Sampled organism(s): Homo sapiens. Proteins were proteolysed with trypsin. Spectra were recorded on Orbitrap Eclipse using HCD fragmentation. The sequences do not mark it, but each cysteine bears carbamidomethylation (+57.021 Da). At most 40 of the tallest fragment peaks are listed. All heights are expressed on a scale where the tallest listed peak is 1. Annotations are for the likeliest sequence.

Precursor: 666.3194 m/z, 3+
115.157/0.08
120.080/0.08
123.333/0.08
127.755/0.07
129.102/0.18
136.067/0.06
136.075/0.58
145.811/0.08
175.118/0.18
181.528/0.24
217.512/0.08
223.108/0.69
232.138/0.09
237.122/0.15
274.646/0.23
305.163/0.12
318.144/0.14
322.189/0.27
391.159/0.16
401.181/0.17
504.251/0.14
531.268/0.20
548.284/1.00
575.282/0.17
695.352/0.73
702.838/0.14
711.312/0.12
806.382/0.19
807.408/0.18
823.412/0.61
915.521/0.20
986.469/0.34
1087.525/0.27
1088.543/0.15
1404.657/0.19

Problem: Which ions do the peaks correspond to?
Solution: 175.118 = y1 | 322.189 = y2 | 548.284 = y4 | 274.646 = y4^2 | 695.352 = y5 | 823.412 = y6 | 986.469 = y7 | 1087.525 = y8 | 1404.657 = y11 | 702.838 = y11^2 | 305.163 = y2-17 | 806.382 = y6-17 | 391.159 = b4-18 | 504.251 = b5-18 | 575.282 = b6-18 | 223.108 = a2 | 318.144 = int. PGY | 120.080 = imm. F | 136.075 = imm. Y

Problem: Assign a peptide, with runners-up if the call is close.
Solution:
* SYTGLAPGYTYQFPEFR, high

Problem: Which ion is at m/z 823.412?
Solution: Peak m/z 823.412 -> y6: the last 6 residues (QFPEFR), charge 1+.

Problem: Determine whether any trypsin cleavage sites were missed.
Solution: None were missed.

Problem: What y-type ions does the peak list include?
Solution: y1, y2, y4, y5, y6, y7, y8 and y11.